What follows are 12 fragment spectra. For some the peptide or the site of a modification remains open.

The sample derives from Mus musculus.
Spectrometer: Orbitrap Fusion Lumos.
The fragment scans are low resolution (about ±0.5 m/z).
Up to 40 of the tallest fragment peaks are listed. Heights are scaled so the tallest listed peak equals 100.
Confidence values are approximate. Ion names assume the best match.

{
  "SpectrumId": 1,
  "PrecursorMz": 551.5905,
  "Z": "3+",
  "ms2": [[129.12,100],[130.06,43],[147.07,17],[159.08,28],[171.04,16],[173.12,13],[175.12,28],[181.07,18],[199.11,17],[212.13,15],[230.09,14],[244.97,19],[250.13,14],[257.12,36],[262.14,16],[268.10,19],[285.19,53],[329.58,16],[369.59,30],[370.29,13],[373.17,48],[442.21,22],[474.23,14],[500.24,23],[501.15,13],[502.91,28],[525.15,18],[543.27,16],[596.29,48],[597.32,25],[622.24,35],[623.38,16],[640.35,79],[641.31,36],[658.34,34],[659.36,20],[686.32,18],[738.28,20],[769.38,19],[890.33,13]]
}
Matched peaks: 159.08 imm(W), 175.12 y1, 257.12 a2, 285.19 b2, 369.59 y6^2, 373.17 y3, 442.21 y4-H3PO4, 500.24 b4, 543.27 y5-H3PO4, 640.35 b11-H3PO4^2 or y6-H3PO4, 641.31 y5, 658.34 a5, 686.32 b5, 738.28 y6, 769.38 b6-H2O
Match: HFTNWTKPTS(ph)PTR
Confidence: 0.50
Lower-ranked matches: HFTNWTKPTSPT(ph)R - 0.40; HFTNWT(ph)KPTSPTR - 0.05
The site of the modification is ambiguous.

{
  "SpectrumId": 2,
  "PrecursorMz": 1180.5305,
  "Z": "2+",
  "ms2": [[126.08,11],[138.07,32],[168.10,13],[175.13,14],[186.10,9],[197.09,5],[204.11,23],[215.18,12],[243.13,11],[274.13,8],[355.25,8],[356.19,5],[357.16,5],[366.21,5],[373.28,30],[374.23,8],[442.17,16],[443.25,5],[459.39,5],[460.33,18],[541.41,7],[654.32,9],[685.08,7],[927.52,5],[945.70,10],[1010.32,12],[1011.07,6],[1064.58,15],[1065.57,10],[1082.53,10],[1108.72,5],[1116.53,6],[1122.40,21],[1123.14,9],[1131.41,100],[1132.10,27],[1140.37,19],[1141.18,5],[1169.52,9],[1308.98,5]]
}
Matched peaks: nothing assigned
Match: unidentified

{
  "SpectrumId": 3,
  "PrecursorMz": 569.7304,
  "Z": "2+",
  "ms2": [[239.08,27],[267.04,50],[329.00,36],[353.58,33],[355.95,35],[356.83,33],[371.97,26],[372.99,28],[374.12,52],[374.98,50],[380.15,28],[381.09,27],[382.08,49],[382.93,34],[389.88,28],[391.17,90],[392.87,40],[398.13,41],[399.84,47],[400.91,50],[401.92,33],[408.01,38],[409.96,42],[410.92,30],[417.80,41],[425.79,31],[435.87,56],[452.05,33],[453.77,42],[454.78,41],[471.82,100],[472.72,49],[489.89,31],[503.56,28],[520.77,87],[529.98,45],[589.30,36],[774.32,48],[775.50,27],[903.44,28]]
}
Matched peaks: 239.08 a2, 267.04 b2, 372.99 y3-H2O, 391.17 y3, 452.05 b4, 520.77 parent-H3PO4^2, 589.30 y5-H3PO4, 774.32 y7-H3PO4, 775.50 y7-H3PO4 isotope, 903.44 y8-H3PO4
Match: HEGKT(ph)DSER
Confidence: 0.95
Lower-ranked matches: n/a

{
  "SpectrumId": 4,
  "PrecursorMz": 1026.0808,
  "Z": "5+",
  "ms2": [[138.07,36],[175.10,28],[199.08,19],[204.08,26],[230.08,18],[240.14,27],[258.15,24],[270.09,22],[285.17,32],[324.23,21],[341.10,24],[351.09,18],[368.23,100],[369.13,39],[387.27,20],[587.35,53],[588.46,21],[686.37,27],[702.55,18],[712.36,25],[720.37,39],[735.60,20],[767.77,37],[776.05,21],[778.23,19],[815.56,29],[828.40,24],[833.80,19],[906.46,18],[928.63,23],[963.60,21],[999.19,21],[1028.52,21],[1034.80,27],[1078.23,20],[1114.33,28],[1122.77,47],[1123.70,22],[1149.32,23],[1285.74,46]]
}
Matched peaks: nothing assigned
Match: unknown

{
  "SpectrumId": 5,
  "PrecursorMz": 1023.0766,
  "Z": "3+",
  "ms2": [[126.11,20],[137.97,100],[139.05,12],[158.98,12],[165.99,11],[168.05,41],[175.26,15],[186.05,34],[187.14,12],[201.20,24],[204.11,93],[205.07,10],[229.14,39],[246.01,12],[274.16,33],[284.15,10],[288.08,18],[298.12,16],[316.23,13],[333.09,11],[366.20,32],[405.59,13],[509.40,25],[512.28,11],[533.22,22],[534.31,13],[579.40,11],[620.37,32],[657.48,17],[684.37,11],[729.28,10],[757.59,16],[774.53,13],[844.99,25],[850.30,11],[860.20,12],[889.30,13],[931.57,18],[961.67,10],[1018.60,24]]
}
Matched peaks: nothing assigned
Match: no reliable match

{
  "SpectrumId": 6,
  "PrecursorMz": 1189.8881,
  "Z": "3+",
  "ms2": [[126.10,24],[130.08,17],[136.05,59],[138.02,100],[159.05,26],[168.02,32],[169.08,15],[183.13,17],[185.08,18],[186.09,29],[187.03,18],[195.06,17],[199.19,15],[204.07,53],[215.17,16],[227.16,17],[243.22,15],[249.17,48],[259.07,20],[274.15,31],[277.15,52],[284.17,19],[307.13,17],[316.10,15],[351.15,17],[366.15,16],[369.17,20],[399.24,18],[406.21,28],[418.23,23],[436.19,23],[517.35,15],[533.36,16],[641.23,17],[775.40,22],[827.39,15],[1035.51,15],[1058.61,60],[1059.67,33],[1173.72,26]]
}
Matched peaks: nothing assigned
Match: none found

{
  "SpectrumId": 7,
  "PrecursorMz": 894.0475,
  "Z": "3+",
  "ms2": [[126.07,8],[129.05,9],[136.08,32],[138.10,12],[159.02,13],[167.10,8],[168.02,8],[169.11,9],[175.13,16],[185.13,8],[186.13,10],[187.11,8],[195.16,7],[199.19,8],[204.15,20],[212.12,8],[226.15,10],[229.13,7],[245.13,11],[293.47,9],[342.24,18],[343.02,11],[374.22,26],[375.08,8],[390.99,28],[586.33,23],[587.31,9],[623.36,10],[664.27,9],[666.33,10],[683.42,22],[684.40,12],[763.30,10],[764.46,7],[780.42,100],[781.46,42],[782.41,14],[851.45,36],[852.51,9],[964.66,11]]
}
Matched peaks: nothing assigned
Match: none found

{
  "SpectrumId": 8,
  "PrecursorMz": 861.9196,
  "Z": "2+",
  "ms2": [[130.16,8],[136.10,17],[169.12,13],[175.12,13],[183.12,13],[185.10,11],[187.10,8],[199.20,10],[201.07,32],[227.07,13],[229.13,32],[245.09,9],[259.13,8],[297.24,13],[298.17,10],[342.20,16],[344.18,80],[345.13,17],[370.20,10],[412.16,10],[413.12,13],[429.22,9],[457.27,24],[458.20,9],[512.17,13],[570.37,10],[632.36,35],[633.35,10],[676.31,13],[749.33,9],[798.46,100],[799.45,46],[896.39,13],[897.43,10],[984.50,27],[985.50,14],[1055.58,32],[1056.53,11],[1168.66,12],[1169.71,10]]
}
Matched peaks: 175.12 y1, 201.07 a2, 229.13 b2, 245.09 y2-NH3, 344.18 b3, 429.22 a4, 457.27 b4, 458.20 b4 isotope, 570.37 b5, 632.36 y6, 633.35 y6 isotope, 798.46 y8-H3PO4, 896.39 y8, 984.50 y10-H3PO4, 985.50 y10-H3PO4 isotope, 1055.58 y11-H3PO4, 1056.53 y11-H3PO4 isotope, 1168.66 y12-H3PO4, 1169.71 y12-H3PO4 isotope
Match: DLDLLASVPS(ph)PSSVSR
Confidence: 0.95
Lower-ranked matches: n/a

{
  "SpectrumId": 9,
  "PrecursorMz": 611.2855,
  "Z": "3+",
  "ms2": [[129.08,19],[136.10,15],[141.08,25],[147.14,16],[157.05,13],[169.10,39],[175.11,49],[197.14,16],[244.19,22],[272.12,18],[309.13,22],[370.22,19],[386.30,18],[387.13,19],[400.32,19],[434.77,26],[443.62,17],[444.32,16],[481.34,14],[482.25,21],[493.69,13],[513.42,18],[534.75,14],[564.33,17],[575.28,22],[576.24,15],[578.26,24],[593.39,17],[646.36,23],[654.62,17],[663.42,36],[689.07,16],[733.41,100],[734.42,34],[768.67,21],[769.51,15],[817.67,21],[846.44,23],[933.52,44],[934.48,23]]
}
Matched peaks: nothing assigned
Match: unassigned

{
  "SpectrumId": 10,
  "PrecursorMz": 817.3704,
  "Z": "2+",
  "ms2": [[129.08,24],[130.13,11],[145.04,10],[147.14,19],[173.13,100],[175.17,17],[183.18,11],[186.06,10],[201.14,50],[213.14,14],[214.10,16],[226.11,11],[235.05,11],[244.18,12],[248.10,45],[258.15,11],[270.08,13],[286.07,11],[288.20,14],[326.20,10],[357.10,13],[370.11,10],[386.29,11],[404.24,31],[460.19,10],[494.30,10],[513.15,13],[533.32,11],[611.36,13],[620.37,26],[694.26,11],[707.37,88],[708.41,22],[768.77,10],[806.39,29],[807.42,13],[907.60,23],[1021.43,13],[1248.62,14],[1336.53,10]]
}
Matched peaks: 129.08 y1-H2O, 147.14 y1, 173.13 a2, 183.18 b2-H2O, 201.14 b2, 248.10 y2, 270.08 b3-H2O, 288.20 b3, 386.29 y4-H2O, 404.24 y4, 494.30 b5-H2O, 533.32 y5, 620.37 y6, 707.37 y7, 708.41 y7 isotope, 806.39 y8, 807.42 y8 isotope, 907.60 y9, 1021.43 y10, 1248.62 y13-H3PO4
Match: SLSGS(ph)TNTVSSEGVTK
Confidence: 0.65
Lower-ranked matches: SLSGST(ph)NTVSSEGVTK - 0.20; SLS(ph)GSTNTVSSEGVTK - 0.10
The site of the modification is ambiguous.

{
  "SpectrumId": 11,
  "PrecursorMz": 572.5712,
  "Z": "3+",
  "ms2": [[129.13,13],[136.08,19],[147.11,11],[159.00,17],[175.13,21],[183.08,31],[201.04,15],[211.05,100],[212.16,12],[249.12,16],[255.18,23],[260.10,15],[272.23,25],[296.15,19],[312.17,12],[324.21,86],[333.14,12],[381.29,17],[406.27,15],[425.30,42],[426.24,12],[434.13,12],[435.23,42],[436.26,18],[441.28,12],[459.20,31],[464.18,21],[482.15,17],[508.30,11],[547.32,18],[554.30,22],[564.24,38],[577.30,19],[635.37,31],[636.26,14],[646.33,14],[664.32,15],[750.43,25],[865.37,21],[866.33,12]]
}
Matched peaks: 136.08 imm(Y), 175.13 y1, 255.18 y2-NH3 or b2, 272.23 y2, 324.21 a3, 435.23 y3, 482.15 b5-H3PO4, 547.32 y4-NH3, 564.24 y4, 635.37 y5, 636.26 y5 isotope, 750.43 y6, 865.37 y7, 866.33 y7 isotope
Match: SS(ph)PPMLSADDAEYPR
Confidence: 0.55
Lower-ranked matches: SSPPMLS(ph)ADDAEYPR - 0.30; S(ph)SPPMLSADDAEYPR - 0.10
The site of the modification is ambiguous.

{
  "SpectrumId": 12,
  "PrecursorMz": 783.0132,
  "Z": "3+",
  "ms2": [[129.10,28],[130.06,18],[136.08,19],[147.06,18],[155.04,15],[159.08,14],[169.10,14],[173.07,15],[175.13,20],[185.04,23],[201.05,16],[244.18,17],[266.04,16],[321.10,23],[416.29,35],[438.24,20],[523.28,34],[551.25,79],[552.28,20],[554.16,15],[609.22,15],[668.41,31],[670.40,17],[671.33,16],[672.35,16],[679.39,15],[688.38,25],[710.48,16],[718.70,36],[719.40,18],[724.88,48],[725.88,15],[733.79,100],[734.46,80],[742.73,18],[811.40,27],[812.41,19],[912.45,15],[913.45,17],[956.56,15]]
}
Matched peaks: nothing assigned
Match: unassigned